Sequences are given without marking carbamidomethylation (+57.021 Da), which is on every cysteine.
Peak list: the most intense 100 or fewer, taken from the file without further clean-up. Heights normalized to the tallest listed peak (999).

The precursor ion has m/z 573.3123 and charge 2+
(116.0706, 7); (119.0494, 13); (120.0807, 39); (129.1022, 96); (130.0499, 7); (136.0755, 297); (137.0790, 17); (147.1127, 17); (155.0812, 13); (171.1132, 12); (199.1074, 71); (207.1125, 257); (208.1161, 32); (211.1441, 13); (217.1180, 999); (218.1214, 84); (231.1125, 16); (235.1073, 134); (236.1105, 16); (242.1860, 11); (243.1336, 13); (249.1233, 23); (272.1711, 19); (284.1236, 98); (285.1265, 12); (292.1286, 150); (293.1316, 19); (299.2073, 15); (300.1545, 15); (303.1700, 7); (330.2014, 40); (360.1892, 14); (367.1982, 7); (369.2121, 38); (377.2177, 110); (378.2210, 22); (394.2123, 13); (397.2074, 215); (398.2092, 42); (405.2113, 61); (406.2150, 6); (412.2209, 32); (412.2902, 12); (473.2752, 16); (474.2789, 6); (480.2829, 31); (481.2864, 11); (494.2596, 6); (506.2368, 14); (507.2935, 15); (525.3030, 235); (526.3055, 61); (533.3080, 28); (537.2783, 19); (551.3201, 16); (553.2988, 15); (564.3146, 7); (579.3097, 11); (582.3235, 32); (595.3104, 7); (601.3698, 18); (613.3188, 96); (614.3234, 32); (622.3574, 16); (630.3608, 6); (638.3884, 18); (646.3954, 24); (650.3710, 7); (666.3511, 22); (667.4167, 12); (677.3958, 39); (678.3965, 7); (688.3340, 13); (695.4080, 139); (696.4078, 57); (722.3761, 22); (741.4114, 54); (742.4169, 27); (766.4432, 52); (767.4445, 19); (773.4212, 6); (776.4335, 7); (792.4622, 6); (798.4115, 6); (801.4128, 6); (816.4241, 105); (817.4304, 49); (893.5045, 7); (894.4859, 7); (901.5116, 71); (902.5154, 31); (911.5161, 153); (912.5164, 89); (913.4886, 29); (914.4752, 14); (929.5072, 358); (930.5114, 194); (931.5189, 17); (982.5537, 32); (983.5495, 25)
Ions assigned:
217.12: y2 +PT
330.20: y3 +L
613.32: y6 +PGE
741.41: y7 +K
911.52: y9 +GL
982.55: y10 +A
235.11: b2 +YA
292.13: b3 +G
405.21: b4 +L
533.31: b5 +K
630.36: b6 +P
816.42: b8 +GE
929.51: b9 +L
199.11: y2-H2O
595.31: y6-H2O
893.50: y9-H2O
894.49: y9-NH3
798.41: b8-H2O
207.11: a2
377.22: a4
901.51: a9
155.08: int. PG
171.11: int. GL
211.14: int. LP
242.19: int. LK
243.13: int. EL
284.12: int. PGE
299.21: int. GLK
300.15: int. GEL
397.21: int. PGEL
412.22: int. KPGE
494.26: int. PGELP
136.08: imm Y
137.08: imm Y isotope
208.12: a2 isotope
218.12: y2 isotope
236.11: b2 isotope
285.13: int. PGE isotope
293.13: b3 isotope
378.22: a4 isotope
398.21: int. PGEL isotope
406.22: b4 isotope
614.32: y6 isotope
742.42: y7 isotope
817.43: b8 isotope
902.52: a9 isotope
912.52: y9 isotope
930.51: b9 isotope
931.52: b9 2nd isotope
983.55: y10 isotope
Potential peptides: {"YAGLKPGELPT": 0.99}
Chemical formula: C53H84N12O16
Error: -2.4 ppm
Backbone bonds with an ion: 8 of 10
Species: Homo sapiens
Observed mass: 1144.610 Da

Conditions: Source species: Homo sapiens. Peptide fragmentation: HCD.